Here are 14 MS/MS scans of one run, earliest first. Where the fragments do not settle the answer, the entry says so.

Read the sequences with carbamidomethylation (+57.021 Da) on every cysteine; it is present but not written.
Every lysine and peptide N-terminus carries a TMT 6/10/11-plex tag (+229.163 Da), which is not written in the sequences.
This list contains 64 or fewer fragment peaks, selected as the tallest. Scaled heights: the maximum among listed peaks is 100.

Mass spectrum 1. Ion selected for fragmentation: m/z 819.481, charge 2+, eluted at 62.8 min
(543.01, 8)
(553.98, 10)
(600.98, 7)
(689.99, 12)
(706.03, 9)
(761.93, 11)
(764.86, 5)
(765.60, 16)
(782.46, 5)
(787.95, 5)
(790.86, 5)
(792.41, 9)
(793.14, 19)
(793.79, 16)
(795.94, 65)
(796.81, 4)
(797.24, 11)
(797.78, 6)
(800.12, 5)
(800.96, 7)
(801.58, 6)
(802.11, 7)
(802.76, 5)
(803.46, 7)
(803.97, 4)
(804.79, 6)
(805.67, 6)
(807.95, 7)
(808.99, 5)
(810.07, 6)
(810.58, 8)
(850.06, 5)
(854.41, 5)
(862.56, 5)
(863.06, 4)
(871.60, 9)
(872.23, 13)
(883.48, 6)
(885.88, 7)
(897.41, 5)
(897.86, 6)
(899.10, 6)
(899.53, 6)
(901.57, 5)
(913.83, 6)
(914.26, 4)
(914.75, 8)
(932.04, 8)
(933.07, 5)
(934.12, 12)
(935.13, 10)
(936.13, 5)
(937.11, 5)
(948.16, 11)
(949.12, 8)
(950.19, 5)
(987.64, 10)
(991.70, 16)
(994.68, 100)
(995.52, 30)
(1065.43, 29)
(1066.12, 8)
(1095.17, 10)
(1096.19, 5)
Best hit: unassigned
Observed mass: 1636.947 Da

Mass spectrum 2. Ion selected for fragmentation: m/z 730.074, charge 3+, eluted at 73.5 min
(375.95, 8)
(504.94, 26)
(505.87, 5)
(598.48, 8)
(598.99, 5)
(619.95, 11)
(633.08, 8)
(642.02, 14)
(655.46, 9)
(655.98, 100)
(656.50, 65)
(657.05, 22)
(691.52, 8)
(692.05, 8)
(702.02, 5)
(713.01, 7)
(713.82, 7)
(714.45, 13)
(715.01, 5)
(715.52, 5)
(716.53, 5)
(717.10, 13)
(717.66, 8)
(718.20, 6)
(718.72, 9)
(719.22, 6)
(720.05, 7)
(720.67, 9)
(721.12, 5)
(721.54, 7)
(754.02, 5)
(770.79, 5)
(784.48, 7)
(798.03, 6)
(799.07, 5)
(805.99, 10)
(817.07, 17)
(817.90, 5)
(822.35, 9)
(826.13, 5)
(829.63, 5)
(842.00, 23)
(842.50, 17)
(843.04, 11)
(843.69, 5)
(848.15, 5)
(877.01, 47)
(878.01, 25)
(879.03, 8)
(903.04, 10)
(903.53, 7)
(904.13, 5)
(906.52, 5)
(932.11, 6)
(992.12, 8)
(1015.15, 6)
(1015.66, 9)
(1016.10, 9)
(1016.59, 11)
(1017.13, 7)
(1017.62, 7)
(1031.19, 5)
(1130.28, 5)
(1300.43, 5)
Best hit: FIKWYN[Deamidated]AWN[Deamidated]EK
Conf.: 0.60
Could also be: n/a
Observed mass: 2187.200 Da
Peak labels: 375.95 is y1, 504.94 is y2, 505.87 is y2 13C, 598.48 is b5 2+ or y10-H2O 3+, 619.95 is y3, 655.98 is b6 2+, 691.52 is b7 2+, 805.99 is y4, 842.00 is b9 2+, 877.01 is y5, 878.01 is y5 13C, 992.12 is y6

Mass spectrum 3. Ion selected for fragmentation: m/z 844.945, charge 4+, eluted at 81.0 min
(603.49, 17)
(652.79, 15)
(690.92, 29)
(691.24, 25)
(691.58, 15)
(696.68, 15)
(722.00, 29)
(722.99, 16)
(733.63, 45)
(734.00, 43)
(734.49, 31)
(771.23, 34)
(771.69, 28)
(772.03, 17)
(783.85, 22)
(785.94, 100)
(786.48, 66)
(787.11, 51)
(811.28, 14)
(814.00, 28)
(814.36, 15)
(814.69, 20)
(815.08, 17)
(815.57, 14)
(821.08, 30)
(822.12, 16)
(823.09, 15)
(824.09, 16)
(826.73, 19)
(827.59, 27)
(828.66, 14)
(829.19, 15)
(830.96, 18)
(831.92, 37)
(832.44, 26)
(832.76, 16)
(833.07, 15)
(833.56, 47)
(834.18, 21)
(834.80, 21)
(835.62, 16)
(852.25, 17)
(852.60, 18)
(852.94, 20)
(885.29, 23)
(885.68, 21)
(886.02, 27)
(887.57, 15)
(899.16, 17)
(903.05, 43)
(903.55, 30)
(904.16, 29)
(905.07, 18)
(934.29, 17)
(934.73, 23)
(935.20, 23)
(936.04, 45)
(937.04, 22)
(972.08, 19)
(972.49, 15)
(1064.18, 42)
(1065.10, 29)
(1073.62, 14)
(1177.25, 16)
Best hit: ARLVCSVPGVEGDTHFDQLQDVFLLSSR at M+2
Conf.: 0.90
Could also be: n/a
Monoisotopic mass: 3373.7292 Da
Protein's organism: Homo sapiens
Observed mass: 3375.751 Da (M+2 peak)
Peak labels: 722.00 is y6, 722.99 is y6 13C, 821.08 is y7, 822.12 is y7 13C, 829.19 is b5, 852.94 is y14 2+, 903.05 is y15 2+, 936.04 is y8, 937.04 is y8 13C, 1064.18 is y9, 1065.10 is y9 13C, 1177.25 is y10

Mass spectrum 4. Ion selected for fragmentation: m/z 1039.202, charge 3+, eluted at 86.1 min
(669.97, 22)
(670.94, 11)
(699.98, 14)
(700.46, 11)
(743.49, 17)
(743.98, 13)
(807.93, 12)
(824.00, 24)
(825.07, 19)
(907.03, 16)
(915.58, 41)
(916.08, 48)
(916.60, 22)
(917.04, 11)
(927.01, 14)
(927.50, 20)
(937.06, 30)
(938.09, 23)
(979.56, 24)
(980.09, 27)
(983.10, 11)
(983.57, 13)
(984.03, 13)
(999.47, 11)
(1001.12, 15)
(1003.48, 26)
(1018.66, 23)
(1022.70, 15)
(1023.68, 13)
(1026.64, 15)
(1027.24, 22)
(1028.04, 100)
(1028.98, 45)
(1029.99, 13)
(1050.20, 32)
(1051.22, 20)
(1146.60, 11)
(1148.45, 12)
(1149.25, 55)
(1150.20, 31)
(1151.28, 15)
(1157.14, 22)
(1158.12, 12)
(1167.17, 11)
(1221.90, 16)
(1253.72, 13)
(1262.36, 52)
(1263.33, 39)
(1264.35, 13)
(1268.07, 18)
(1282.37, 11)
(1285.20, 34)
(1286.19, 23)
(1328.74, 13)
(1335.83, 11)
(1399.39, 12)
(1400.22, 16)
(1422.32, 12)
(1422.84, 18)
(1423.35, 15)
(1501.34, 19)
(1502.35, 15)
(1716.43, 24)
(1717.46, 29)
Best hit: GYLGGFLLVLHSQTDQEPTCPLGMPR
Conf.: 0.99
Could also be: n/a
Monoisotopic mass: 3114.5834 Da
Protein's organism: Homo sapiens
Observed mass: 3114.584 Da
Peak labels: 669.97 is y6, 670.94 is y6 13C, 700.46 is y12 2+ or b11 2+, 743.49 is b12 2+, 824.00 is b6, 916.08 is b15 2+, 927.50 is y16 2+, 937.06 is b7, 980.09 is b16 2+, 984.03 is y17 2+, 1028.04 is y9, 1028.98 is y9 13C, 1050.20 is b8, 1051.22 is b8 13C, 1146.60 is y20 2+, 1149.25 is b9, 1150.20 is b9 13C, 1157.14 is y10, 1158.12 is y10 13C, 1262.36 is b10, 1263.33 is b10 13C, 1285.20 is y11, 1286.19 is y11 13C, 1328.74 is b22 2+, 1399.39 is b11, 1400.22 is y12, 1422.84 is b24 2+, 1501.34 is y13, 1502.35 is y13 13C, 1716.43 is y15, 1717.46 is y15 13C

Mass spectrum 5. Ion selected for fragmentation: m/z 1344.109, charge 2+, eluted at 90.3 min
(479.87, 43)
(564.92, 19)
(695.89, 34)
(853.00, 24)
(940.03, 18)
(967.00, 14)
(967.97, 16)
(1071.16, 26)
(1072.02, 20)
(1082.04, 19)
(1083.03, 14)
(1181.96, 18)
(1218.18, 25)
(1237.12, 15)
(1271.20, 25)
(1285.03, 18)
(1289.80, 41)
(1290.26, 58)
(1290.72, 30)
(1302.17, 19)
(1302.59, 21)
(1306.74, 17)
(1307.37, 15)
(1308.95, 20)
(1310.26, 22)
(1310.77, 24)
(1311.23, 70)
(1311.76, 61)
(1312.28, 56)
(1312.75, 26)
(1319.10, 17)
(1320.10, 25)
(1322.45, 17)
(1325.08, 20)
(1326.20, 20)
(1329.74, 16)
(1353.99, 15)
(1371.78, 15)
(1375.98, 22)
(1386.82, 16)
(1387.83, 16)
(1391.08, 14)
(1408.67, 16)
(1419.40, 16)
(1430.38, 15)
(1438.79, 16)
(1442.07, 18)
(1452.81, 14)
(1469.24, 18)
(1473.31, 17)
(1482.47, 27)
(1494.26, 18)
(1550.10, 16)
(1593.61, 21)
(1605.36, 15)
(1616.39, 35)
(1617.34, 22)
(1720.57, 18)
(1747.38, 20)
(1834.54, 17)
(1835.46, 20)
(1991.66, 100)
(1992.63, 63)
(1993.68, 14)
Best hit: FSTMPFMFCNIN[Deamidated]NVCNFASR
Conf.: 0.25
Could also be: FSTMPFMFCNINN[Deamidated]VCNFASR [0.15]; FSTMPFMFCNINNVCN[Deamidated]FASR [0.10]
Same sequence; the site is what is uncertain.
Observed mass: 2686.203 Da
Peak labels for the first candidate: 479.87 is y4, 564.92 is b3, 695.89 is b4, 853.00 is y7, 940.03 is b6, 967.00 is y8, 1071.16 is b7, 1072.02 is b7 13C, 1082.04 is y9, 1083.03 is y9 13C, 1218.18 is b8, 1469.24 is y12, 1605.36 is b11, 1616.39 is y13, 1617.34 is y13 13C, 1720.57 is b12, 1747.38 is y14, 1834.54 is b13, 1835.46 is b13 13C, 1991.66 is y16, 1992.63 is y16 13C

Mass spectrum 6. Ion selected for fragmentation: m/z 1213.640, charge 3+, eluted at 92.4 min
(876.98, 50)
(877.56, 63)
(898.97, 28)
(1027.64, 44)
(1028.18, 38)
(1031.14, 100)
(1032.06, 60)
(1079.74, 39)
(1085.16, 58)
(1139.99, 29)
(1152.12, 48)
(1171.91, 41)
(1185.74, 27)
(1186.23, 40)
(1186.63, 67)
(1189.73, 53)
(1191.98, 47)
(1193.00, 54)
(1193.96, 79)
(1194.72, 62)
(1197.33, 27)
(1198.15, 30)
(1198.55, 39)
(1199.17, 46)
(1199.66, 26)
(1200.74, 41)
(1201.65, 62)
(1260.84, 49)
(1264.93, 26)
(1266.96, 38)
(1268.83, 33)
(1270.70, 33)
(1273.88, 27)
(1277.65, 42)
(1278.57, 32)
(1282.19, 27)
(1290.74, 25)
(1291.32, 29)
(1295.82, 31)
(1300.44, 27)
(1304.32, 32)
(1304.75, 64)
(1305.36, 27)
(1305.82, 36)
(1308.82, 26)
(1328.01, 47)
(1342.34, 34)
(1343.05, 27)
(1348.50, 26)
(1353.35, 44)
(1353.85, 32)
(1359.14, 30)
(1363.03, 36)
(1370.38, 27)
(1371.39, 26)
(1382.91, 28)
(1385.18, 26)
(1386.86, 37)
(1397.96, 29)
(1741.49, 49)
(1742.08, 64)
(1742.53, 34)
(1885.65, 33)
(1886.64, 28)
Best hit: ANSYSFWLATVDVSDMFSKPQSETLK
Conf.: 0.75
Could also be: n/a
Observed mass: 3637.898 Da
Peak labels: 898.97 is b6, 1027.64 is y14 2+, 1031.14 is y7, 1032.06 is y7 13C, 1085.16 is b7 or y15 2+, 1185.74 is y17 2+, 1198.15 is b8, 1277.65 is y19 2+, 1304.75 is b19 2+, 1353.35 is b20 2+ or b10-NH3, 1370.38 is b10 or y20 2+, 1885.65 is b15, 1886.64 is b15 13C

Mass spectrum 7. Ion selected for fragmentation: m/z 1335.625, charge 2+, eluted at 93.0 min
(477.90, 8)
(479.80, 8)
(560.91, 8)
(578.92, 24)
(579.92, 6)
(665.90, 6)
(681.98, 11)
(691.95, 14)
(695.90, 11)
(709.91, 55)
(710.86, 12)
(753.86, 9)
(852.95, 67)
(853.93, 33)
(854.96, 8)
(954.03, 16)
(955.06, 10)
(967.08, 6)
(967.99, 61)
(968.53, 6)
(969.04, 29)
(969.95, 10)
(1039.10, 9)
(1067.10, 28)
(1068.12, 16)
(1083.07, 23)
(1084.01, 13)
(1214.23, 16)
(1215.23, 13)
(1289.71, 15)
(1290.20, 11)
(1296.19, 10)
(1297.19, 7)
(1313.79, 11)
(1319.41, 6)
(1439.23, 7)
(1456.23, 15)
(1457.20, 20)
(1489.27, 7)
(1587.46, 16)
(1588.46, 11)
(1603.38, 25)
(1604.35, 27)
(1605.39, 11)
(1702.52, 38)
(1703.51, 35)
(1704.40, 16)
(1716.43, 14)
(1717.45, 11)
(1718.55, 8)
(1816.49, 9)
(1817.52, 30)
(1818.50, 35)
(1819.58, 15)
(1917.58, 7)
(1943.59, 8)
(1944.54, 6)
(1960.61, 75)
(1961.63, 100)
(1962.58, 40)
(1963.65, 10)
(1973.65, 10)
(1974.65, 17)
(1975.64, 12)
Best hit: FTTMPFLFCNVN[Deamidated]DVCNFASR
Conf.: 0.85
Could also be: FTTMPFLFCN[Deamidated]VNDVCNFASR [0.05]
Same sequence; the site is what is uncertain.
Monoisotopic mass: 2669.2279 Da
Protein's organism: Homo sapiens
Observed mass: 2669.235 Da
Peak labels for the first candidate: 477.90 is b2, 479.80 is y4, 560.91 is b3-H2O, 578.92 is b3, 579.92 is b3 13C, 681.98 is a4, 691.95 is b4-H2O, 709.91 is b4, 710.86 is b4 13C, 753.86 is y6, 852.95 is y7, 853.93 is y7 13C, 954.03 is b6, 955.06 is b6 13C, 967.99 is y8, 1039.10 is a7, 1067.10 is b7, 1068.12 is b7 13C, 1083.07 is y9, 1084.01 is y9 13C, 1214.23 is b8, 1215.23 is b8 13C, 1296.19 is y11, 1297.19 is y11 13C, 1439.23 is y12-NH3, 1456.23 is y12, 1587.46 is b11, 1588.46 is b11 13C, 1603.38 is y13, 1604.35 is y13 13C, 1702.52 is b12, 1703.51 is b12 13C, 1716.43 is y14, 1717.45 is y14 13C, 1817.52 is b13, 1818.50 is b13 13C, 1943.59 is y16-NH3, 1944.54 is y16-NH3 13C, 1960.61 is y16, 1961.63 is y16 13C

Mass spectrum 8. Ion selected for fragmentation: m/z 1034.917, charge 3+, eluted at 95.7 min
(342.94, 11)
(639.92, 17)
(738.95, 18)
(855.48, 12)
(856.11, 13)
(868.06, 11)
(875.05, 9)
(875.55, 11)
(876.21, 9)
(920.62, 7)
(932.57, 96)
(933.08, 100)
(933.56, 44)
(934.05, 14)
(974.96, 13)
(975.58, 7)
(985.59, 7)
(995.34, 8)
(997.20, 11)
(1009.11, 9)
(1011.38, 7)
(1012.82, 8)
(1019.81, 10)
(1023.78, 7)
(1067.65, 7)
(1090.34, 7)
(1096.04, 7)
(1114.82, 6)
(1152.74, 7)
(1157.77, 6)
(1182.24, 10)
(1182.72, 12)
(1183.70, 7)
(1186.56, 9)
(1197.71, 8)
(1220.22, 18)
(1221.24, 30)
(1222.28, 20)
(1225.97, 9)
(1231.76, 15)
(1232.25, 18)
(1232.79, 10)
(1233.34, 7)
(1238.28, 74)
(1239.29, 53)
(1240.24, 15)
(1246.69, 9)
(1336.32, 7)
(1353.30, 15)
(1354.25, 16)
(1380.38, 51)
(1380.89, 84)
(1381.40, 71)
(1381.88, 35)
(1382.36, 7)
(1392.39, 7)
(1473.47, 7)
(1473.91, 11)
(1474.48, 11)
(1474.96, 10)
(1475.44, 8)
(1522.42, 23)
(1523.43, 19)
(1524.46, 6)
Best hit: LPGLVFLYMEKN[Deamidated]QLEEVPSALPR
Conf.: 0.95
Could also be: n/a
Monoisotopic mass: 3101.7241 Da
Protein's organism: Homo sapiens
Observed mass: 3101.729 Da
Peak labels: 342.94 is b1, 639.92 is y6, 856.11 is b6 or y13 2+, 868.06 is y8, 875.55 is b11 2+, 933.08 is b12 2+, 985.59 is y15 2+, 997.20 is y9, 1067.65 is y16 2+, 1114.82 is y17-H2O 2+, 1182.72 is b16 2+, 1197.71 is y18 2+, 1232.25 is b17 2+, 1238.28 is y11, 1239.29 is y11 13C, 1246.69 is y19 2+, 1336.32 is y12-NH3, 1353.30 is y12, 1354.25 is y12 13C, 1380.89 is y22 2+, 1392.39 is b10

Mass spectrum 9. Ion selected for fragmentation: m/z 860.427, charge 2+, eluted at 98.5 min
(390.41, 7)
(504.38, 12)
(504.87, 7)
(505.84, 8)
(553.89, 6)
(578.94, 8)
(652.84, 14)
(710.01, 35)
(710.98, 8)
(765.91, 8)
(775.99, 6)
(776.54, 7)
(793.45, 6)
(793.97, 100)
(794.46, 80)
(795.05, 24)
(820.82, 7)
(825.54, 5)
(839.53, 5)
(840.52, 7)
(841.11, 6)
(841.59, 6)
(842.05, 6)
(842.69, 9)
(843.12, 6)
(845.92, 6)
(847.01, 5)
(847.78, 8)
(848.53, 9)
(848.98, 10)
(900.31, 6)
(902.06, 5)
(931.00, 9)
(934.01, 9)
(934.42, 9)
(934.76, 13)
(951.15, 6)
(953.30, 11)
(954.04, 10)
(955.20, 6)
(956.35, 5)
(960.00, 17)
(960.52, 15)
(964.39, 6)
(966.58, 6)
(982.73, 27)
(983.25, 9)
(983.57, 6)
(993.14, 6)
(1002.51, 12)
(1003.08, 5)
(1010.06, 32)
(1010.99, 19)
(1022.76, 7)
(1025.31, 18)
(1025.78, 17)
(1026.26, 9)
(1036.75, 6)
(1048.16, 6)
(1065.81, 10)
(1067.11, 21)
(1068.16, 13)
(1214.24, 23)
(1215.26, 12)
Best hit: FTTMPFLFCNVN
Conf.: 0.45
Could also be: n/a
Observed mass: 1718.839 Da
Peak labels: 505.84 is y4, 578.94 is b3, 652.84 is y5, 710.01 is b4, 710.98 is b4 13C, 765.91 is y6, 954.04 is b6, 955.20 is b6 13C, 993.14 is y8-NH3, 1010.06 is y8, 1010.99 is y8 13C, 1067.11 is b7, 1068.16 is b7 13C, 1214.24 is b8, 1215.26 is b8 13C

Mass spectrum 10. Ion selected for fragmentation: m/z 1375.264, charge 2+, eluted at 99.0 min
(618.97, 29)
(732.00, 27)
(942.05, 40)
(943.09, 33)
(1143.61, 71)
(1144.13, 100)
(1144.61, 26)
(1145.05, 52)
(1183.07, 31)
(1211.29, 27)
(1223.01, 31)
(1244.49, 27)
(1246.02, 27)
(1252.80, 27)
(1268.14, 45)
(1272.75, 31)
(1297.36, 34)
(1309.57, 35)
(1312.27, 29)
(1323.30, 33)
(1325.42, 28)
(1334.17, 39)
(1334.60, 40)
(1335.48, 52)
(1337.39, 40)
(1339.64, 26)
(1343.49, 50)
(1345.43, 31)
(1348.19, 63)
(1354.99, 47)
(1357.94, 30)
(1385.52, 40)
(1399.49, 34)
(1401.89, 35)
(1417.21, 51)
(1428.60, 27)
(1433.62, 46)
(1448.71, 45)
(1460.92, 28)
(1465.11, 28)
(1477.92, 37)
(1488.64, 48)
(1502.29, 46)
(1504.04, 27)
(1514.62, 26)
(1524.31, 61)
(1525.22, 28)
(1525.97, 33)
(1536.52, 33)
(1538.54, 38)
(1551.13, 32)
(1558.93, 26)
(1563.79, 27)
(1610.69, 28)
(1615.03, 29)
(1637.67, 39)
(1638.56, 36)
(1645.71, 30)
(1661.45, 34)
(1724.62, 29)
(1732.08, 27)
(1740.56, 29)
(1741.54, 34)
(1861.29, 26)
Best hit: LIYLYLSDNQLAGLSAAALEGAPR at M+1
Conf.: 0.50
Could also be: ASGTQGASEDNSGGGGKKPK [0.10]
Different peptides fit this precursor.
Observed mass: 2748.513 Da (M+1 peak)
Peak labels for the first candidate: 1538.54 is y16

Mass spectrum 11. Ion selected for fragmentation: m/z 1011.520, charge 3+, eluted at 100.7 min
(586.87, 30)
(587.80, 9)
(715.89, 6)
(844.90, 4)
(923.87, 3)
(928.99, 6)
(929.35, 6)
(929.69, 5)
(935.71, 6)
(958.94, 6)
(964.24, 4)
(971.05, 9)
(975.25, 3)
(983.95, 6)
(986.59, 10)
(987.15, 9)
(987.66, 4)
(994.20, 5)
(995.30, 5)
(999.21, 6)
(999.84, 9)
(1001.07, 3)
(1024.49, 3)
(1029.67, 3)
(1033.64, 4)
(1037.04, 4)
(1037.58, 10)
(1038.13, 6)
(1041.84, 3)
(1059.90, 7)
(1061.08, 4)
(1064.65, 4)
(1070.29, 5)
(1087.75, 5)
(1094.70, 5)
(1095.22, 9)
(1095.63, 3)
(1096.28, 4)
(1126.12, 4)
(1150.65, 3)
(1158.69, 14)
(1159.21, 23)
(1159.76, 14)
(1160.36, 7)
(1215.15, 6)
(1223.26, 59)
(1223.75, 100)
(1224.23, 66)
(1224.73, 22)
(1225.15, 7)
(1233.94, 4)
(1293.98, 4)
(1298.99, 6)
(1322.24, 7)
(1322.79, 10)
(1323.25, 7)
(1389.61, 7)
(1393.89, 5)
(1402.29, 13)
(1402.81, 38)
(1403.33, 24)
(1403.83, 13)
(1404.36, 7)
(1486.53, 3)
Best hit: GFGPGYLGGFLLVLHSQTDQEPTCPL
Conf.: 0.65
Could also be: n/a
Observed mass: 3031.538 Da
Peak labels: 987.15 is b17 2+, 999.84 is y17 2+, 1037.58 is b18 2+, 1095.22 is b19 2+, 1159.21 is b20 2+, 1223.26 is y22 2+, 1322.79 is b23 2+, 1402.81 is b24 2+

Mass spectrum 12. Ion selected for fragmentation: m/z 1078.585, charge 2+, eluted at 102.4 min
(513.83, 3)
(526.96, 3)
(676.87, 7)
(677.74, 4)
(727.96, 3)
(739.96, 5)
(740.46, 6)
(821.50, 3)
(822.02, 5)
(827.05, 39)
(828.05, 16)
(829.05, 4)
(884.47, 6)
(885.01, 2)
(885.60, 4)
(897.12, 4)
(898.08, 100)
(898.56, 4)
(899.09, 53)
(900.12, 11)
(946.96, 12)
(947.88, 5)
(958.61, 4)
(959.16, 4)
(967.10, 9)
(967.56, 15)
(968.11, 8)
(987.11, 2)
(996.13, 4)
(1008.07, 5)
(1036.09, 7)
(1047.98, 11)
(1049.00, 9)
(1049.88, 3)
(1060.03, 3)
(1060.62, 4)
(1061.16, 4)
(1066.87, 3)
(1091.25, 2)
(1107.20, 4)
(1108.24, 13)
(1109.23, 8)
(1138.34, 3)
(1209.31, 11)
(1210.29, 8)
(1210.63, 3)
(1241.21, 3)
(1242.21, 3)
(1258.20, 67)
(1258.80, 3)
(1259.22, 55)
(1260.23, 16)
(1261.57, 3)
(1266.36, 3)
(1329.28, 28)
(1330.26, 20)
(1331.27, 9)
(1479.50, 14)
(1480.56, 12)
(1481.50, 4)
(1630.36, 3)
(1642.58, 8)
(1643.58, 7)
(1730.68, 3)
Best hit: LALSNVAPLTGNVYSGFGF
Conf.: 0.99
Could also be: n/a
Monoisotopic mass: 2155.1516 Da
Protein's organism: Homo sapiens
Observed mass: 2155.155 Da
Peak labels: 513.83 is y5, 526.96 is b3, 676.87 is y6, 677.74 is y6 13C, 727.96 is b5, 827.05 is b6, 828.05 is b6 13C, 898.08 is b7, 946.96 is y9, 947.88 is y9 13C, 1047.98 is y10, 1049.00 is y10 13C, 1091.25 is b9-NH3, 1108.24 is b9, 1109.23 is b9 13C, 1209.31 is b10, 1210.29 is b10 13C, 1241.21 is y12-NH3, 1242.21 is y12-NH3 13C, 1258.20 is y12, 1266.36 is b11, 1329.28 is y13, 1330.26 is y13 13C, 1479.50 is b13, 1480.56 is b13 13C, 1642.58 is b14, 1643.58 is b14 13C

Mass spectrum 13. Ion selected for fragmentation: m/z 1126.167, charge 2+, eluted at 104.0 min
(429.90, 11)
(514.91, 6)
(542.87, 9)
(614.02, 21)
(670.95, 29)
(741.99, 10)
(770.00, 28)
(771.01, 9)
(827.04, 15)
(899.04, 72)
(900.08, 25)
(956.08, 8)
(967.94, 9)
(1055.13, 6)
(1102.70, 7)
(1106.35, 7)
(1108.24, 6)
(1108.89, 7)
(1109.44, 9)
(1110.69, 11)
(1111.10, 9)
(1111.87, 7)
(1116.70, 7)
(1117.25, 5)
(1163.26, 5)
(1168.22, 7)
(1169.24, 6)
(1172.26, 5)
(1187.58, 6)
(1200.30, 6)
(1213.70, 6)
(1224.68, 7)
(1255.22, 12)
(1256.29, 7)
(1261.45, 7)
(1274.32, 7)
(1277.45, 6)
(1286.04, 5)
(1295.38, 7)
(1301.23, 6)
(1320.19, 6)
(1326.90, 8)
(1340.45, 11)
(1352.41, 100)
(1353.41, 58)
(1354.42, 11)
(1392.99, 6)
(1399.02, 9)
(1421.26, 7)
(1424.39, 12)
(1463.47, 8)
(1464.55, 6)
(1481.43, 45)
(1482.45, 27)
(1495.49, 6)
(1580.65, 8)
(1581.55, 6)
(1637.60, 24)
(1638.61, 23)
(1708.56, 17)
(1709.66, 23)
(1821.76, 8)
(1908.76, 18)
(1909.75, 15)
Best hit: ISLAGVEPSLVQ[Deamidated]AALGQLVR
Conf.: 0.95
Could also be: n/a
Monoisotopic mass: 2250.3150 Da
Protein's organism: Homo sapiens
Observed mass: 2250.319 Da
Peak labels: 429.90 is b2, 514.91 is y4, 542.87 is b3, 614.02 is b4, 670.95 is b5, 827.04 is y8, 899.04 is b7, 900.08 is b7 13C, 956.08 is y9, 1116.70 is p-H2O 2+, 1277.45 is b11-H2O, 1295.38 is b11, 1352.41 is y13, 1353.41 is y13 13C, 1424.39 is b12, 1463.47 is y14-H2O, 1464.55 is y14-H2O 13C, 1481.43 is y14, 1482.45 is y14 13C, 1495.49 is b13, 1580.65 is y15, 1581.55 is y15 13C, 1637.60 is y16, 1638.61 is y16 13C, 1708.56 is y17, 1821.76 is y18, 1908.76 is y19, 1909.75 is y19 13C

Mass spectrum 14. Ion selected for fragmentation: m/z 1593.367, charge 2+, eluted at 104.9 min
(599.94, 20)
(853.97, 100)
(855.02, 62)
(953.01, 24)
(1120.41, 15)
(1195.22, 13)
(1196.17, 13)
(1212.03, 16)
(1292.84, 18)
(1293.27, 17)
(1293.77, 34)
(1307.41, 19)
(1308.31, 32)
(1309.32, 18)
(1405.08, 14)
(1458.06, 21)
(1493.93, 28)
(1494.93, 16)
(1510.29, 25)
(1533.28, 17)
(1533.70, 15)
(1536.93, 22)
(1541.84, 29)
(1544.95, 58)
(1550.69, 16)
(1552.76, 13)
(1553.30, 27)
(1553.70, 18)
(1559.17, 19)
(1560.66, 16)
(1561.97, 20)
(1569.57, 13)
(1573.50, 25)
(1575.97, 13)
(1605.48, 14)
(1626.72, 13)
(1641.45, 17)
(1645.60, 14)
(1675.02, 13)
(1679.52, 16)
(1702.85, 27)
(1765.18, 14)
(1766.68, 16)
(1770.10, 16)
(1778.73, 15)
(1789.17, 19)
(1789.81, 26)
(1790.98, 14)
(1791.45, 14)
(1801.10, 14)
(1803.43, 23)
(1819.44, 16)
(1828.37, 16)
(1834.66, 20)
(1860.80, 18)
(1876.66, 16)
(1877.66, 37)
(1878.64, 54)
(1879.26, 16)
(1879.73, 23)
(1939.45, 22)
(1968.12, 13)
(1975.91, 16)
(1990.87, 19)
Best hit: no confident match
Observed mass: 3184.719 Da

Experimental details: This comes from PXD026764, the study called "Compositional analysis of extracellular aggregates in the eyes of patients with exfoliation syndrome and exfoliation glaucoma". Source organism: Homo sapiens. Lens capsule and aqueous humor from cataract surgery patients with exfoliation syndrome or exfoliation glaucoma were compared with cataract controls using TMT proteomics. The aim was to define the composition of exfoliation material and find biomarkers. Capsules decellularized, lysed in SDS, S-trap trypsin digestion, TMT 11-plex labeling, pH 9 reversed-phase step elution by ACN percentage, then low-pH C18 nanoLC on Orbitrap Fusion with MS3 reporter detection. The sample: material: lens capsule; fraction: 40% acetonitrile elution step. Enzyme: trypsin. Mass spectrometer Orbitrap Fusion, fragmentation CID. Fragment masses are of low resolution, good to about 0.5 m/z.